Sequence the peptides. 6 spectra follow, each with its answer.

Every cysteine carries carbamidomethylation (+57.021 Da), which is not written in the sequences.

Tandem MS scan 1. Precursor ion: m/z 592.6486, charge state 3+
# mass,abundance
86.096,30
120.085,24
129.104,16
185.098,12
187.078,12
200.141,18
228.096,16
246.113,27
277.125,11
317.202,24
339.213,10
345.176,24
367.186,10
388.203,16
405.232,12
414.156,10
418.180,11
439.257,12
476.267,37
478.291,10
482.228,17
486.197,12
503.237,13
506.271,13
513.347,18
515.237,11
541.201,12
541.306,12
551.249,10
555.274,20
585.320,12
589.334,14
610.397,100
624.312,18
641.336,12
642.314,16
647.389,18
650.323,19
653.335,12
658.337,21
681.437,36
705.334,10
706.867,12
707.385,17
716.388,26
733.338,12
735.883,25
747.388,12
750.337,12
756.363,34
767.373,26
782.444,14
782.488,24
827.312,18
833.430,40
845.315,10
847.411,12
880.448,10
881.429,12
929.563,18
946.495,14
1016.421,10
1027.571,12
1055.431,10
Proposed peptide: TSGVPSGFNFTAPPVLGK
How sure: fairly high, 90%
Close rivals: none
Formula: C82H126N20O24
Precursor error: -0.8 ppm
Backbone bonds with an ion: 8 of 17
Taxon: Homo sapiens
Order taken from the database: T1-G3, P5-F8, P14-K18
Ion assignments:
Imm-L/I	86.096
Imm-F	120.085
y1-H2O+	129.104
b3-H2O+	228.096
b3+	246.113
b4+	345.176
y5+	513.347
y6+	610.397
y7+	681.437
y14-H2O++	707.385
y14++	716.388
b8+	733.338
y8+	782.488
b9+	847.411
y9+	929.563

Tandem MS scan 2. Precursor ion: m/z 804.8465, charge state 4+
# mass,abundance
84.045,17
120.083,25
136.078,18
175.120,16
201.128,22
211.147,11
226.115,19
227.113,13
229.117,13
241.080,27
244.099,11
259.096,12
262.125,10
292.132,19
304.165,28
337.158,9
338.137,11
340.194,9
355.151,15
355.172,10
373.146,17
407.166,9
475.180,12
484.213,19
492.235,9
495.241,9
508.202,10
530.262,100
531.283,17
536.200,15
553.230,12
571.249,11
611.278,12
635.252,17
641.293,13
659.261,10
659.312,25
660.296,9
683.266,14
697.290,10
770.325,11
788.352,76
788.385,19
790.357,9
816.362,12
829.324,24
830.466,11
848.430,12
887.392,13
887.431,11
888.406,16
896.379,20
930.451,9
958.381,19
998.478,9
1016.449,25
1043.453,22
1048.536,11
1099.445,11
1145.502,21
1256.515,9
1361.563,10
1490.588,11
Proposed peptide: YQDEVFGGFVTEPQEESEEEVEEPEER
How sure: high, 99%
Close rivals: none
Formula: C138H198N32O57
Precursor error: -0.3 ppm
Backbone bonds with an ion: 15 of 26
Taxon: Homo sapiens
Order taken from the database: Y1-Q2, V5-G8, V10-E15, S17-E18, P24-E25
Ion assignments:
Imm-E-H2O	84.045
Imm-F	120.083
Imm-Y	136.078
y1+	175.120
int EE	259.096
b2+	292.132
y2+	304.165
b3+	407.166
y4+	530.262
b4+	536.200
y5-H2O+	641.293
y5+	659.312
y6-H2O+	770.325
y6+	788.352
y7+	887.431
b8+	896.379
y8+	1016.449
b9+	1043.453
y9+	1145.502
y10-H2O+	1256.515
y11+	1361.563
y12+	1490.588

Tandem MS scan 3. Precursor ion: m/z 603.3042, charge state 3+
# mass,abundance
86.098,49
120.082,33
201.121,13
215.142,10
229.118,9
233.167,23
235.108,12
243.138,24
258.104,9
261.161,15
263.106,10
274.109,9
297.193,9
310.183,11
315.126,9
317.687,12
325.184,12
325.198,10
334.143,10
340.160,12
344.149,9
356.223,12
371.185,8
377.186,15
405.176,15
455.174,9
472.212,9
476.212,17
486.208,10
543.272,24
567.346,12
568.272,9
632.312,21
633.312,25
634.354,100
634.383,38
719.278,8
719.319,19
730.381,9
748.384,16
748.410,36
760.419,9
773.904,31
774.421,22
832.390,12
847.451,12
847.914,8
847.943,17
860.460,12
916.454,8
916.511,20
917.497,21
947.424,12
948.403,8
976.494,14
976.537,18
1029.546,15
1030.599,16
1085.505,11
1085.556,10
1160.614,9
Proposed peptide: AADFAQDIDINPGAVYK
How sure: fairly high, 90%
Close rivals: none
Formula: C81H122N20O27
Precursor error: +6.6 ppm
Backbone bonds with an ion: 7 of 16
Taxon: Homo sapiens
Order taken from the database: A1-D3, Q6-I8, P12-K17
Ion assignments:
Imm-L/I	86.098
Imm-F	120.082
b3+	258.104
int AQD	315.126
y6++	317.687
int INP	325.184
int NPGA	340.160
b4+	405.176
b5+	476.212
y6+	634.354
y7+	748.410
b8+	832.390
b9+	947.424
y9+	976.494

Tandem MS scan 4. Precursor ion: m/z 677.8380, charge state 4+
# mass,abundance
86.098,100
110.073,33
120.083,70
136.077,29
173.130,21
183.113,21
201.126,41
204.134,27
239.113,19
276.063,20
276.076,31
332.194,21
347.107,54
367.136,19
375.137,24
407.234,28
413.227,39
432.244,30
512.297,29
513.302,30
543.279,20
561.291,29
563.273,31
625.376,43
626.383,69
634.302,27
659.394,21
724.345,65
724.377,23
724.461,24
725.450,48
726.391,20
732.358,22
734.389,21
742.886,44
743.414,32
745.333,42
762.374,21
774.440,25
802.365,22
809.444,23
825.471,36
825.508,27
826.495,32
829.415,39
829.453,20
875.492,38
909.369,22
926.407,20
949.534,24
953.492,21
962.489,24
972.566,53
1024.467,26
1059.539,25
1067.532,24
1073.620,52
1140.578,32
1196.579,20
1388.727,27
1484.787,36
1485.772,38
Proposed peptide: ISVCDAVLDHNPPGCTFTVLVHTR
How sure: fairly high, 90%
Close rivals: none
Formula: C117H186N34O36S2
Precursor error: +0.7 ppm
Backbone bonds with an ion: 9 of 23
Taxon: Homo sapiens
Order taken from the database: I1-S2, V3-D5, A6-N11, P12-C15, T18-V19, H22-R24
Ion assignments:
Imm-L/I	86.098
Imm-H	110.073
Imm-F	120.083
a2+	173.130
b2-H2O+	183.113
b2+	201.126
int DHN	367.136
int VCD	375.137
y3+	413.227
y4+	512.297
y5+	625.376
y13++	742.886
y7+	825.508
y8+	972.566
y19++	1067.532
y9+	1073.620
y21-NH3++	1196.579
y13+	1484.787

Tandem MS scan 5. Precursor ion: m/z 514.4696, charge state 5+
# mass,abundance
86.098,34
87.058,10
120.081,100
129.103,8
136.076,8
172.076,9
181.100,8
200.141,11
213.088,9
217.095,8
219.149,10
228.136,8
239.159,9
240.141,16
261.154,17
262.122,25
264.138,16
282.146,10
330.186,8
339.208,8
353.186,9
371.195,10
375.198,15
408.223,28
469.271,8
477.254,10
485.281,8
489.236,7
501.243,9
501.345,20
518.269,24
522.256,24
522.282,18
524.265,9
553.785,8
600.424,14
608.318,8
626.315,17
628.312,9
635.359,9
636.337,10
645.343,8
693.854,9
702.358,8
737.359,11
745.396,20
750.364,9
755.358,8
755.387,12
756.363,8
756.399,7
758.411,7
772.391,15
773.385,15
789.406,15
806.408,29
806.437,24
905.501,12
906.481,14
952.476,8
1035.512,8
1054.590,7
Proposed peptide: QKVEGTEPTTAFNLFVGNLNFNK
How sure: fairly high, 90%
Close rivals: none
Formula: C116H178N30O36
Precursor error: +3.7 ppm
Backbone bonds with an ion: 8 of 22
Taxon: Homo sapiens
Order taken from the database: Q1-E4, G5-E7, P8-F15, L19-N20, N22-K23
Ion assignments:
Imm-L/I	86.098
Imm-F	120.081
y1-H2O+	129.103
int NL-CO	200.141
int NL	228.136
y2+	261.154
b3-NH3+	339.208
int PTTA	371.195
y6++	375.198
y3+	408.223
b4+	485.281
y9-NH3++	518.269
b6-NH3+	626.315
y5+	635.359
b14-NH3++	750.364
b7-NH3+	755.358
b7+	772.391
y7+	806.408
y8+	905.501
b9-H2O+	952.476
y9-NH3+	1035.512

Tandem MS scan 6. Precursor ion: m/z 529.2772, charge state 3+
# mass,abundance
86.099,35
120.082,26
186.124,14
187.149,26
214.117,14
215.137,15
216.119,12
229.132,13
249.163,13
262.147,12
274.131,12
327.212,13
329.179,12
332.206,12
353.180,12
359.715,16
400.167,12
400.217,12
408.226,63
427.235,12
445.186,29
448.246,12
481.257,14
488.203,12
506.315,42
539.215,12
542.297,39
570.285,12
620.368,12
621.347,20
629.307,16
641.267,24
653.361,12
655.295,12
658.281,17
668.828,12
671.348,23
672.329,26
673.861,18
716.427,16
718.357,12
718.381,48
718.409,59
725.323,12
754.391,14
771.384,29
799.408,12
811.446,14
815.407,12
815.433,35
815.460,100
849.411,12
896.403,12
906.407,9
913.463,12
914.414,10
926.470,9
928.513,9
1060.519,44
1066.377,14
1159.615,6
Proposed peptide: NVLCGNIPPDLFAR
How sure: fairly high, 90%
Close rivals: none
Formula: C70H112N20O20S
Precursor error: +1.0 ppm
Backbone bonds with an ion: 6 of 13
Taxon: Homo sapiens
Order taken from the database: N1-V2, L3-N6, L11-R14
Ion assignments:
Imm-L/I	86.099
Imm-F	120.082
a2+	186.124
b2+	214.117
y2-NH3+	229.132
y7++	408.226
int LCGN	445.186
y4+	506.315
y5+	621.347
b6-NH3+	641.267
y6+	718.381
b7+	771.384
y7+	815.433
y8+	928.513

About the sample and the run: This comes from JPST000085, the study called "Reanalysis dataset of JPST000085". Sampled organism(s): Homo sapiens. Deep single-shot proteome profiling of a human induced pluripotent stem cell line using a two-meter monolithic silica C18 capillary column without prefractionation. There are no experimental groups; runs appear to be repeated analyses of three samples. Sample details: strain: 585A1 induced pluripotent stem cell line; material: cells. Digestion of the proteins employed trypsin. MS instrument: TripleTOF 5600.